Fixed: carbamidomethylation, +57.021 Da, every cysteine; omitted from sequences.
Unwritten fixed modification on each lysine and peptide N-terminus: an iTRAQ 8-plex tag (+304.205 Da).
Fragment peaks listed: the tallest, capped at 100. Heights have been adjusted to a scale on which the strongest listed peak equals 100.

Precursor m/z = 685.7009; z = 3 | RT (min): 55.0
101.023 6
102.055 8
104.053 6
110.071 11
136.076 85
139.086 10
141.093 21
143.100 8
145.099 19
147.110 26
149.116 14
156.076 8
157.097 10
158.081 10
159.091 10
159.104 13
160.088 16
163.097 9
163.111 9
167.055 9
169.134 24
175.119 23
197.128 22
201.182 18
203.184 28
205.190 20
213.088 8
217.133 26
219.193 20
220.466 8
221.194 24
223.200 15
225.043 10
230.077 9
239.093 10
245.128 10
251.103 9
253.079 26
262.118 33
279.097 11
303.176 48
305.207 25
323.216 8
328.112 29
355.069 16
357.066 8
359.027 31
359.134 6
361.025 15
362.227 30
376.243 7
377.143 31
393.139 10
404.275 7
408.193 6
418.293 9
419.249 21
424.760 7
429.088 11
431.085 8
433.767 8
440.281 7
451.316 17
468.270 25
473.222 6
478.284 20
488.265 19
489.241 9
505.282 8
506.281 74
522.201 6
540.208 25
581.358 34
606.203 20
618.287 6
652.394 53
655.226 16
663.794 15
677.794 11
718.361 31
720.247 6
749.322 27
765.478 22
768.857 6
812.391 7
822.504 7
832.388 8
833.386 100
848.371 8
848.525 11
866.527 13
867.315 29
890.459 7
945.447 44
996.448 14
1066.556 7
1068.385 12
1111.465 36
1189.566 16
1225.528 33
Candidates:
- YLALTPFPVMEADQR, 99%
Calculated mass: 2054.0814 Da
Intensity explained: 24%
Cleavages seen: 11 of 14
Precursor neutral mass: 2054.081 Da
Order not fixed by the main ion series: P6-F7, P8-V9, A12-D13
Fragment annotation: imm(E) (102.055), imm(M) (104.053), imm(Y) (136.076), y1 (175.119), y2 (303.176), a1 (440.281), b1 (468.270), y8(2+) (473.222), y4 (489.241), b2 (581.358), y5 (618.287), b3 (652.394), y6 (749.322), b4 (765.478), b5-18 (848.525), b5 (866.527), y8 (945.447), y10 (1189.566)

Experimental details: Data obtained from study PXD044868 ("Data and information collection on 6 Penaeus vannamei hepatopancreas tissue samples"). The analysed material came from Penaeus vannamei. Sample conditions: material: hepatopancreas; treatment: white spot syndrome virus infection; time: 12 h post infection. Peptides were generated by digestion with trypsin. Tandem mass spectra were obtained on Q Exactive HF.